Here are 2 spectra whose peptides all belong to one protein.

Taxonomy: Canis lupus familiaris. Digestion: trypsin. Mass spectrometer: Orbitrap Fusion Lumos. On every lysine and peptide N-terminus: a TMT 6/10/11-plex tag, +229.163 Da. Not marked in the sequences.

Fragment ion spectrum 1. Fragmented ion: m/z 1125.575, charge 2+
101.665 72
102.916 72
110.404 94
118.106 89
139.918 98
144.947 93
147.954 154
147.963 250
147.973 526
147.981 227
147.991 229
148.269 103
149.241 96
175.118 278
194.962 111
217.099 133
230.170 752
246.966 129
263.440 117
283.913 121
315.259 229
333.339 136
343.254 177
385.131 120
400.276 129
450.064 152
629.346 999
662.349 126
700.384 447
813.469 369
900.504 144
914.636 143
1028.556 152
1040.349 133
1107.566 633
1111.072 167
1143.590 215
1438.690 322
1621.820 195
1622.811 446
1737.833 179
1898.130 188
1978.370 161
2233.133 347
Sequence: LGNDAISQDSSSLALGSTER
Reliability: secure, 99%
Annotation:
175.12,y1+
230.17,intact tag
315.26,a1+
343.25,b1+
400.28,b2+
629.35,b4+
662.35,y6+
700.38,b5+
813.47,b6+
900.50,b7+
1028.56,b8+
1107.57,y11+
1143.59,b9+
1621.82,y16+

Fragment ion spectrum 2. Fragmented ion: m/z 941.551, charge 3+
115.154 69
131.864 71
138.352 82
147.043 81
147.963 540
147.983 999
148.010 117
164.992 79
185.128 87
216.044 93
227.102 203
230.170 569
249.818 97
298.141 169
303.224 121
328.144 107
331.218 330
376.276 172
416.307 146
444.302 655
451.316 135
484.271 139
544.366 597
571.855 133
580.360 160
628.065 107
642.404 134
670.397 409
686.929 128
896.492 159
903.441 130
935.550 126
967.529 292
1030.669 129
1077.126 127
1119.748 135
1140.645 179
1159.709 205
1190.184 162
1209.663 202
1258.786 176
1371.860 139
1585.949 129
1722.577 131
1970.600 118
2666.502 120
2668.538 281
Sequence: TLPEPEAIEIELVEEKPAK
Reliability: secure, 99%
Annotation:
185.13,internal AI
227.10,internal PE
230.17,intact tag
298.14,internal PEA
303.22,a1+
331.22,b1+
376.28,y1+
416.31,a2+
444.30,b2+
451.32,y4++
544.37,y3+
580.36,y6++
642.40,a4+
670.40,b4+
896.49,b6+
935.55,p-H2O+++
967.53,b7+
1030.67,y5+
1077.13,y15++
1159.71,y6+
1190.18,y17++
1209.66,b9+
1258.79,y7+
1371.86,y8+

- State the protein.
  Capping protein regulator and myosin 1 linker 1 (CARMIL1, A0A8I3PK08).

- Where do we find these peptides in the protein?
  TLPEPEAIEIELVEEKPAK (915-933), LGNDAISQDSSSLALGSTER (1226-1245).

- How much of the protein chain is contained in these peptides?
  They account for 39 of the protein's 1464 residues (3%).